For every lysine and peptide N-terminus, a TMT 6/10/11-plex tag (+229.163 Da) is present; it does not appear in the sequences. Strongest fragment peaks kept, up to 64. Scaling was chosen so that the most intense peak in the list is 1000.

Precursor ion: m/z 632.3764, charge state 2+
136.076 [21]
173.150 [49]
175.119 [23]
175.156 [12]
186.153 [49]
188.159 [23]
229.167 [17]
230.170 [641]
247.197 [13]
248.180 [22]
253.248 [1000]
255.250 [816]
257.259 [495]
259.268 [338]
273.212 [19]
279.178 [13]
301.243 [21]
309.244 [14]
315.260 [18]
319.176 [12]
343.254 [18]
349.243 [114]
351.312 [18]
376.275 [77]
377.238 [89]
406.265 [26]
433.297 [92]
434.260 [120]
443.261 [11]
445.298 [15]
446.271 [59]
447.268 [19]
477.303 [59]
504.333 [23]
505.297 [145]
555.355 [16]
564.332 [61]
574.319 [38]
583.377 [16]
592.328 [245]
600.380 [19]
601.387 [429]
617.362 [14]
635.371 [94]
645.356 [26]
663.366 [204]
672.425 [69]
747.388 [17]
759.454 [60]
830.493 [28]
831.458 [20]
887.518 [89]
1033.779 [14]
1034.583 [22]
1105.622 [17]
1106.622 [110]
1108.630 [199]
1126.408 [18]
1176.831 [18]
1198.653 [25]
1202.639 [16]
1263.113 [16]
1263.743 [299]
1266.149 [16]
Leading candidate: FGASAPAGK
Probability correct: 99%
Mods: only the fixed ones
Precursor error: -0.5 ppm
Intensity explained: 46%
Bond coverage: 8 of 8
Protein match: transketolase (KIW84_066448, A0A9D4WI64)
Protein positions: 708-716
Order taken from the database: none
Assignments: 230.170 = tag ion, 601.387 = y4, 1263.743 = prec, 592.328 = b4, 663.366 = b5, 505.297 = b3, 434.260 = b2, 349.243 = a1, 635.371 = a5, 433.297 = y2, 377.238 = b1, 887.518 = y8, 376.275 = y1, 672.425 = y5, 564.332 = a4, 759.454 = y6, 477.303 = a3, 574.319 = b4-H2O, 830.493 = y7, 406.265 = a2, 645.356 = b5-H2O, 504.333 = y3, 831.458 = b7, 583.377 = y4-H2O

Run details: The sample analysed here came from Lathyrus oleraceus subsp. oleraceus. Sample conditions: material: seed protein isolate. Proteins were cut into peptides with trypsin. Instrument | Q Exactive.